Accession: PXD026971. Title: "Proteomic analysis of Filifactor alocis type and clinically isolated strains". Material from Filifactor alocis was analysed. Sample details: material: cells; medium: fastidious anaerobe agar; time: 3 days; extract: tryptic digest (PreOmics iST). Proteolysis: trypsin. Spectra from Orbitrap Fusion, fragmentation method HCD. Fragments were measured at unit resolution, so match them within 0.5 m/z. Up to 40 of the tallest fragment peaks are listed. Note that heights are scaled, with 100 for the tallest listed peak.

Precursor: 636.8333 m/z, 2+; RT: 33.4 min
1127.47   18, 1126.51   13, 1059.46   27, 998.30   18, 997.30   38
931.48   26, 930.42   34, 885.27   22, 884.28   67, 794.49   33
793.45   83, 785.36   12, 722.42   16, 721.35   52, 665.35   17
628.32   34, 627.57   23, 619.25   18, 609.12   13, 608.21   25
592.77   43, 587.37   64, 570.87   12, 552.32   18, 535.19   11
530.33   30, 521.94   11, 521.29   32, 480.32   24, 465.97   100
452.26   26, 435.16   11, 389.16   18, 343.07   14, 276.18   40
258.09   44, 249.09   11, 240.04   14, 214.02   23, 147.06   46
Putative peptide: VNEHGAIYIEK, probability 99%
Modified residues: none
Calculated monoisotopic mass: 1271.6510 Da
Precursor error: +0.8 ppm
Share of listed intensity explained: 80%
Cleavages seen: 9 of 10
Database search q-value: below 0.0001
From protein: Asp23/Gls24 family envelope stress response protein (HMPREF0389_00869, D6GQ94)
Residues: 6-16
Ion assignments:
- 465.97: y8(2+)
- 793.45: y7
- 884.28: b8
- 587.37: y10(2+)
- 721.35: b7
- 147.06: y1
- 258.09: y2-H2O
- 276.18: y2
- 997.30: b9
- 930.42: y8
- 794.49: y7 M+1
- 530.33: y9(2+)
- 1059.46: y9
- 931.48: y8 M+1
- 608.21: b6
- 480.32: b4
- 214.02: b2
- 627.57: precursor-H2O(2+)
- 885.27: b8 M+1
- 389.16: y3
- 552.32: y4
- 998.30: b9 M+1
- 665.35: y5
- 722.42: b7 M+1
- 343.07: b3
- 609.12: b6 M+1
- 1126.51: b10
- 535.19: y4-NH3